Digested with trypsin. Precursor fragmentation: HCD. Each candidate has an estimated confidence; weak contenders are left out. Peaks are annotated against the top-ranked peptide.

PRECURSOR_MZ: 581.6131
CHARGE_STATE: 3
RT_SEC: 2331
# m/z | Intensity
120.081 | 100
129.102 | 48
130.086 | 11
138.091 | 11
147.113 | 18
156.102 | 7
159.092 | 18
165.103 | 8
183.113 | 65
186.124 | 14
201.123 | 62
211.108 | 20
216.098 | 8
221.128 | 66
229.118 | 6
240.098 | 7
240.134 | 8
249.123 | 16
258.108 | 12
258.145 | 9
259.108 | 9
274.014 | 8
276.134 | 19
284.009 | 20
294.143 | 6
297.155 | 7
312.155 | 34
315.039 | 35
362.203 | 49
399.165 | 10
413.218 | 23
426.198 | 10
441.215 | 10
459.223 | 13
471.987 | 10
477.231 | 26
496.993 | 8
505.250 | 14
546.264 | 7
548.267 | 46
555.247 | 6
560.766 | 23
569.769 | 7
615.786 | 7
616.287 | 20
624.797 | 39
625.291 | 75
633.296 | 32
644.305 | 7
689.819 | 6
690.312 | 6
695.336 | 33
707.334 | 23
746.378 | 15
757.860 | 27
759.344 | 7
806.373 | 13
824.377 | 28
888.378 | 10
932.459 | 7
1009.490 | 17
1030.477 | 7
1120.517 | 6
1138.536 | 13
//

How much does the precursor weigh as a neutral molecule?
It is 1741.817 Da, since (m/z − 1.00728) × 3 gives that value.

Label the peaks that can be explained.
ion	m/z
y1	147.113
y2²⁺	138.091
y3	362.203
y5	548.267
y6	695.336
y7	824.377
y9	1009.490
y9²⁺	505.250
y10	1138.536
y10²⁺	569.769
y12²⁺	707.334
y13²⁺	757.860
b2	229.118
b4	477.231
y1-H2O	129.102
y1-NH3	130.086
y2-NH3	258.145
y7-H2O	806.373
y10-H2O	1120.517
y10-H2O²⁺	560.766
b2-H2O	211.108
b3-H2O	312.155
b4-H2O	459.223
b9-H2O	1030.477
b11-H2O²⁺	624.797
b11-NH3²⁺	625.291
a2	201.123
int(GK)	186.124
int(SQ)	216.098
int(TF-CO)	221.128
int(QE-H2O)	240.098
int(TF)	249.123
int(QE)	258.108
int(FQ)	276.134
imm. F	120.081

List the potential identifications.
EVTFQEGKEFADSQK, 99%